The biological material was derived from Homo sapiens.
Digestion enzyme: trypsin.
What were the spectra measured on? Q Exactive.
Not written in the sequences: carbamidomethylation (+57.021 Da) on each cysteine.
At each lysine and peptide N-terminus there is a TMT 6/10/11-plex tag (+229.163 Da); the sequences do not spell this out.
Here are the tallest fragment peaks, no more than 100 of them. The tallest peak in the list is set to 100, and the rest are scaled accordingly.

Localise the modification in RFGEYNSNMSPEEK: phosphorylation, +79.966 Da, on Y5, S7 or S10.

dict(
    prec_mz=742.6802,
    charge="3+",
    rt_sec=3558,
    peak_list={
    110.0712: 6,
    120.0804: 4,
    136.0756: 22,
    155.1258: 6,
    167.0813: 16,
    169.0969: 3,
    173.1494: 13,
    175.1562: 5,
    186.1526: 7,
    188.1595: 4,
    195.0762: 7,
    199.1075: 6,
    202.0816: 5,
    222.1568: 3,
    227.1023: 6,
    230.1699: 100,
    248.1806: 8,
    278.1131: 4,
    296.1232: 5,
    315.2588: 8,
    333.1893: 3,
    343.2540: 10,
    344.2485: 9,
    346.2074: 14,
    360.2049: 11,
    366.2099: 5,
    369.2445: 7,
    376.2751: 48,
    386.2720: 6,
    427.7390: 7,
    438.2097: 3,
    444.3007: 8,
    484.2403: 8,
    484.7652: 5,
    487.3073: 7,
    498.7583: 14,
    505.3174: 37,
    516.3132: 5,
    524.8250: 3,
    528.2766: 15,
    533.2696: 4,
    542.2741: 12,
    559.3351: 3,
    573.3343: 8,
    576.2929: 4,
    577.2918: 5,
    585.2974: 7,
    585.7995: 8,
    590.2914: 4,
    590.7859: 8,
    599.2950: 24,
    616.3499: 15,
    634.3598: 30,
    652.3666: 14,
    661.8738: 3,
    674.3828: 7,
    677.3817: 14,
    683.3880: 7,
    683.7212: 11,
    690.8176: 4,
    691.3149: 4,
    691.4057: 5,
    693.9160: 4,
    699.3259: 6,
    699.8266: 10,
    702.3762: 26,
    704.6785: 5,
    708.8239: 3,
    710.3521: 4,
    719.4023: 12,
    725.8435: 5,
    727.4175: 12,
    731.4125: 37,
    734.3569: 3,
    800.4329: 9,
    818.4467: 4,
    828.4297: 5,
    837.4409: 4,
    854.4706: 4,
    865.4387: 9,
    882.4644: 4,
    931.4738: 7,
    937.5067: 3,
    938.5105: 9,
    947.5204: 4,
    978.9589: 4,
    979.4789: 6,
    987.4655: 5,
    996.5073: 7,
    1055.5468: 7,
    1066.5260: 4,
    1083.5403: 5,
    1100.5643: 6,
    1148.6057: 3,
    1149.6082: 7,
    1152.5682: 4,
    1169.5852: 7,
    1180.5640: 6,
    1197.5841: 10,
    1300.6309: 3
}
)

The modification lies on S10, hence RFGEYNSNMS[+79.9663]PEEK. The ions b7(2+) at 542.2741, b8(2+) at 599.2950 and b8 at 1197.5841 fit S10 and not S7. Ion evidence (b6(2+) at 498.7583, b7(2+) at 542.2741 and b8(2+) at 599.2950) fits S10, not Y5.

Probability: 99%
Ion assignments:
- 120.0804: imm. F
- 136.0756: imm. Y
- 199.1075: int PE-CO
- 202.0816: int NS
- 227.1023: int PE
- 230.1699: cleaved tag
- 278.1131: int YN
- 360.2049: b4(2+)
- 366.2099: y4(2+)
- 376.2751: y1
- 386.2720: b1
- 487.3073: y2-H2O
- 498.7583: b6(2+)
- 505.3174: y2
- 516.3132: b2-NH3
- 533.2696: b7-H2O(2+)
- 542.2741: b7(2+)
- 573.3343: b3-NH3
- 590.2914: b8-H2O(2+)
- 590.7859: b8-NH3(2+)
- 599.2950: b8(2+)
- 616.3499: y3-H2O
- 634.3598: y3
- 691.4057: a4
- 699.3259: b10-H3PO4(2+)
- 699.8266: b10-H3PO4(2+)+i
- 702.3762: b4-NH3
- 719.4023: b4
- 731.4125: y4
- 800.4329: y5-H3PO4
- 854.4706: a5
- 865.4387: b5-NH3
- 882.4644: b5
- 931.4738: y6-H3PO4
- 979.4789: b6-NH3
- 996.5073: b6
- 1055.5468: a7
- 1083.5403: b7
- 1169.5852: a8
- 1180.5640: b8-NH3
- 1197.5841: b8